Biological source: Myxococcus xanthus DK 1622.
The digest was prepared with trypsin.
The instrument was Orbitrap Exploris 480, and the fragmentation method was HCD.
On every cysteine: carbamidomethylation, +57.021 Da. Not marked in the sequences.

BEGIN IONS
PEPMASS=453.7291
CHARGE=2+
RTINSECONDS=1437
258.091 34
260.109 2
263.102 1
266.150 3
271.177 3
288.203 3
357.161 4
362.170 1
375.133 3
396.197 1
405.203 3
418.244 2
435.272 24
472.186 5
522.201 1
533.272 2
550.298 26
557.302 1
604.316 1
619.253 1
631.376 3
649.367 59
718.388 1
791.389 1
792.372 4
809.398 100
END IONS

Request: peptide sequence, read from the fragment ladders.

The precursor ion at m/z 453.7291 carries charge 2+, so its neutral mass is 905.444 Da.

y ladder, starting at 19.018 for water plus a proton, read from the C-terminus:
y2 288.203: +269.185 = a gap consistent with L/I + R
y3 435.272: +147.069 = F
y4 550.298: +115.026 = D
y5 649.367: +99.069 = V
y6 809.398: +160.031 = C(+57.02)
What remains between the final y ion and the whole peptide (MH+)? 97.05 = P

Reading the b ions from the N-terminus, with a proton (1.007) as the start:
b2 258.091: +257.084 = a gap consistent with C(+57.02) + P, or E + Q
b3 357.161: +99.070 = V
b4 472.186: +115.025 = D
b5 619.253: +147.067 = F
Delta (MH+ - H2O - last b): 269.19 = a gap consistent with L/I + R

These singly charged ions give only part of the sequence: PCVDF[gap 269.185].

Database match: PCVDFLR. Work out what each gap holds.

Gap 269.185 -> LR (269.185)
Calculated mass 905.443 Da; observed 905.444 Da.

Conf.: almost certain
Fragment matches:
* 258.091 = b(2)
* 260.109 = int. CV
* 263.102 = int. DF
* 271.177 = y(2)-NH3
* 288.203 = y(2)
* 357.161 = b(3)
* 362.170 = int. VDF
* 375.133 = int. CVD
* 396.197 = y(6)-H2O^2
* 405.203 = y(6)^2
* 418.244 = y(3)-NH3
* 435.272 = y(3)
* 472.186 = b(4)
* 522.201 = int. CVDF
* 533.272 = y(4)-NH3
* 550.298 = y(4)
* 619.253 = b(5)
* 649.367 = y(5)
* 791.389 = y(6)-H2O
* 792.372 = y(6)-NH3
* 809.398 = y(6)